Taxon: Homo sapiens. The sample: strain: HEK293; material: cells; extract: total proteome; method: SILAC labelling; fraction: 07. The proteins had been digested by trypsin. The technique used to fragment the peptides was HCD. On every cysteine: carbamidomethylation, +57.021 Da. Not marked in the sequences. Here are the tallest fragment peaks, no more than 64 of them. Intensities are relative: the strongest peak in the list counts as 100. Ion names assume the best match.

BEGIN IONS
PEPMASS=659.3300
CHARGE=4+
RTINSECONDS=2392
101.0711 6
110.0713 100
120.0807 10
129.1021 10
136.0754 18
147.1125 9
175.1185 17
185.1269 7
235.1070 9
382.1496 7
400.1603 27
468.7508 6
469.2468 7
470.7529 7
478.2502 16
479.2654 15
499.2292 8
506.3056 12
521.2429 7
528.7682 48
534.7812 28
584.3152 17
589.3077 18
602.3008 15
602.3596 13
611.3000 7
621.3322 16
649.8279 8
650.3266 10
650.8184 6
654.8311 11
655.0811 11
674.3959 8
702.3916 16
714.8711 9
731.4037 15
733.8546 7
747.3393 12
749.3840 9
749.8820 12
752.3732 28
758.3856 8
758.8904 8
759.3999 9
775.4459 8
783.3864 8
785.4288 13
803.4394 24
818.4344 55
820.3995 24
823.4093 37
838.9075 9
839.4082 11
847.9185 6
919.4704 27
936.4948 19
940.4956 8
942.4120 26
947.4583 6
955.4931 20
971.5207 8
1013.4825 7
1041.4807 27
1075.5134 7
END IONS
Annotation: y1 175.1185; y5 602.3596; y6 731.4037; y7 818.4344; y8 955.4931; y8^2 478.2502; y12^2 733.8546; y13^2 783.3864; b5 589.3077; b6 702.3916; b7 803.4394; b8 940.4956; b8^2 470.7529; b9^2 534.7812; b10^2 584.3152; b12^2 714.8711; b13^2 758.3856; b21^3 820.3995; y8-H2O^2 469.2468; y14-NH3^2 838.9075; b7-H2O 785.4288; b13-H2O^2 749.3840; a6 674.3959; a7 775.4459; precursor-NH3^4 654.8311; immonium Q 101.0711; immonium H 110.0713; immonium F 120.0807; immonium Y 136.0754; precursor-NH3^4 M+1 655.0811; b13-H2O^2 M+1 749.8820; b13^2 M+1 758.8904; y14-NH3^2 M+1 839.4082
Peptide matches: {"RTSPFLTHQVFNSYHSETNIVR selected as M+1": "fairly confident"}
PTMs: none
Formula: C117H177N35O35
Calculated monoisotopic mass: 2632.3146 Da
From protein: Glycine dehydrogenase (decarboxylating), mitochondrial (GLDC, P23378)
Residues: 515-536
Organism: Homo sapiens
Neutral mass: 2633.291 Da (M+1 peak)
Residues the ladder does not order: R1-F5, F11-N12, T18-V21